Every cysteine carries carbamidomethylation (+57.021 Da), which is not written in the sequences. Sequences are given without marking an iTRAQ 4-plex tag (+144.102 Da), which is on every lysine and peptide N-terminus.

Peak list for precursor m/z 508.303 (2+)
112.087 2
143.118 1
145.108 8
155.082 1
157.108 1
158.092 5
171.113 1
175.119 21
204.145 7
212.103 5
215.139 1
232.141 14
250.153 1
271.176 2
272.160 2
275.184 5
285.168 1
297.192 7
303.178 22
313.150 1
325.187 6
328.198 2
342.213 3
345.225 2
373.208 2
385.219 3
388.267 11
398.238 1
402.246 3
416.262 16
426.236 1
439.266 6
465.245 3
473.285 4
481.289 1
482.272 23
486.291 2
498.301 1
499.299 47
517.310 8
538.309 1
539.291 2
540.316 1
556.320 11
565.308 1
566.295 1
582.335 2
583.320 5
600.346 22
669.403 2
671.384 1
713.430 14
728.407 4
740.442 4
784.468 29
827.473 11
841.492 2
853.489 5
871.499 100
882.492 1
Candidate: SAITPGGLR (very strong)
Molecular formula: C41[13C]3H78N13[15N]O13 | Theoretical neutral mass: 1014.5944 Da | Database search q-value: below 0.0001 | Source protein: Serine hydroxymethyltransferase, mitochondrial (Shmt2, Q9CZN7) | Position in protein: 417-425 | Taxon: Mus musculus | Order taken from the database: none
Annotated peaks: [(112.09, "Imm-R-NH3"), (143.12, "internal GL-CO"), (145.11, "cleaved tag"), (155.08, "internal PG"), (157.11, "y1-H2O"), (158.09, "y1-NH3"), (171.11, "internal GL"), (175.12, "y1"), (204.15, "a1"), (212.10, "internal PGG"), (215.14, "internal IT"), (232.14, "b1"), (250.15, "y5^2+"), (271.18, "y2-NH3"), (275.18, "a2"), (285.17, "b2-H2O"), (303.18, "b2"), (313.15, "internal TPGG"), (325.19, "internal PGGL"), (328.20, "y3-NH3"), (345.23, "y3"), (385.22, "y4-NH3"), (388.27, "a3"), (402.25, "y4"), (416.26, "b3"), (482.27, "y5-NH3"), (499.30, "y5"), (517.31, "b4"), (582.34, "y6-H2O"), (583.32, "y6-NH3"), (600.35, "y6"), (671.38, "b6"), (713.43, "y7"), (728.41, "b7"), (784.47, "y8"), (841.49, "b8")]

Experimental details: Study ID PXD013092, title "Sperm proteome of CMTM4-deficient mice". The biological source of the sample is Mus musculus. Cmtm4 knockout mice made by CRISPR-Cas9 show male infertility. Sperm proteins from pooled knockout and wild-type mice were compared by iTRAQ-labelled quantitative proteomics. Sample details: material: sperm; itraq mix: Cmtm4 knockout and wild type. The proteins underwent trypsin digestion. MS instrument: Q Exactive.